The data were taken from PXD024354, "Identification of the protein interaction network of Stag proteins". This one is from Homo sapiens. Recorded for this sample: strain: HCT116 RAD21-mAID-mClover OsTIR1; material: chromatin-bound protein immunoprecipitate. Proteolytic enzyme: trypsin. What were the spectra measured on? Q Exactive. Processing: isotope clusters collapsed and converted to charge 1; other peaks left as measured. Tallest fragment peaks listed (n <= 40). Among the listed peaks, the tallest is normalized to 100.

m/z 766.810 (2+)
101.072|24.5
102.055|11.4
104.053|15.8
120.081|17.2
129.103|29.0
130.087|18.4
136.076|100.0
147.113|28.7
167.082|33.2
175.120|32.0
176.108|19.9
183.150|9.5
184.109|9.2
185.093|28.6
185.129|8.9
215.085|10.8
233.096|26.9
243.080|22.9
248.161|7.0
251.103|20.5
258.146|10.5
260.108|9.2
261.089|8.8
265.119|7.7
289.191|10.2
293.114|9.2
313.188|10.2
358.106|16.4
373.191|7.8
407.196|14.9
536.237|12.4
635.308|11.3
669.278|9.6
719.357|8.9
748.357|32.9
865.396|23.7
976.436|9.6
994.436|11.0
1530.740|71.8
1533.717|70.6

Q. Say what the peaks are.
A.
y1 +K	147.113
y3 +ME	407.196
y4 +E	536.237
y5 +V	635.308
y7 +TE	865.396
y8 +E	994.436
b2 +EM	261.089
y1-H2O	129.103
y1-NH3	130.087
y2-H2O	258.146
y8-H2O	976.436
b2-H2O	243.080
b3-H2O	358.106
a1	102.055
a2	233.096
int(YE-CO)	265.119
int(YE)	293.114
imm M	104.053
imm Y	136.076

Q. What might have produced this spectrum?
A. EMDYETEVEMEK 99%

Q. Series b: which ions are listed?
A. b2.

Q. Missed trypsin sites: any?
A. None present.

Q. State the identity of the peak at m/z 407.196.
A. The peak at m/z 407.196 is the ion y3, which here means the last 3 residues (MEK), charge 1+.

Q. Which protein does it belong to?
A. Nuclear pore complex protein Nup160 (NUP160, Q12769), residues 678 to 689.